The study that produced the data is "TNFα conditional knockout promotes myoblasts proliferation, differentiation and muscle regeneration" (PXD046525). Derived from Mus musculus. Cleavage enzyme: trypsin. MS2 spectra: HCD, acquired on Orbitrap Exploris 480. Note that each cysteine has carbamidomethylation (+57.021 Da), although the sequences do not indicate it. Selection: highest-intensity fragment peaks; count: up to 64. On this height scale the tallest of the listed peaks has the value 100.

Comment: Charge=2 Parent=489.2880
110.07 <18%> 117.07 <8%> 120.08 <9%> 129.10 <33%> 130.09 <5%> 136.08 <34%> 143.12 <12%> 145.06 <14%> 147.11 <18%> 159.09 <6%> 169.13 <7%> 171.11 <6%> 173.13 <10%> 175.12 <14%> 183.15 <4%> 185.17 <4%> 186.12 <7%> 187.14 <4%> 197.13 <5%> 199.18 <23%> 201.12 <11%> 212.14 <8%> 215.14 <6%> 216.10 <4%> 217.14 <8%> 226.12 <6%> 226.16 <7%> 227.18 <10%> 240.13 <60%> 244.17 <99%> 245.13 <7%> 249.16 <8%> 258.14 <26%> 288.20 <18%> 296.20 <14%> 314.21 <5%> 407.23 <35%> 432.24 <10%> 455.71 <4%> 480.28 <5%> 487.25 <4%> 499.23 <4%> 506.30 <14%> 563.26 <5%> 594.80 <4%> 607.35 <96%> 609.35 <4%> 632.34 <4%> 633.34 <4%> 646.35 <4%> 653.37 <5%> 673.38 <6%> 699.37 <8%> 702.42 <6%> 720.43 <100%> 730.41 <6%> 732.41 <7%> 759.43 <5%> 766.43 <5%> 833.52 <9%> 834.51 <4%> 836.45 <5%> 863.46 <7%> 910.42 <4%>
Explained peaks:
147.11: y1 +K
244.17: y2 +P
407.23: y3 +Y
506.30: y4 +V
607.35: y5 +T
720.43: y6 +I
833.52: y7 +I
145.06: b2 +GS
258.14: b3 +I
129.10: y1-H2O
130.09: y1-NH3
226.16: y2-H2O
702.42: y6-H2O
240.13: b3-H2O
117.07: a2
480.28: prec-H2O 2+
173.13: internal SI-CO
187.14: internal IT-CO
197.13: internal IT-H2O
199.18: internal II-CO
201.12: internal SI
215.14: internal IT
227.18: internal II
296.20: internal SII-H2O
314.21: internal SII
136.08: Imm-Y
Best candidate: GSIITVYPK (0.99)
Modified residues: none | Elemental formula: C46H76N10O13 | Monoisotopic mass: 976.5593 Da | Bond coverage: 7 of 8 | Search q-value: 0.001 | Taxon: Mus musculus | Precursor neutral mass: 976.561 Da | Specificity: one end was not made by the enzyme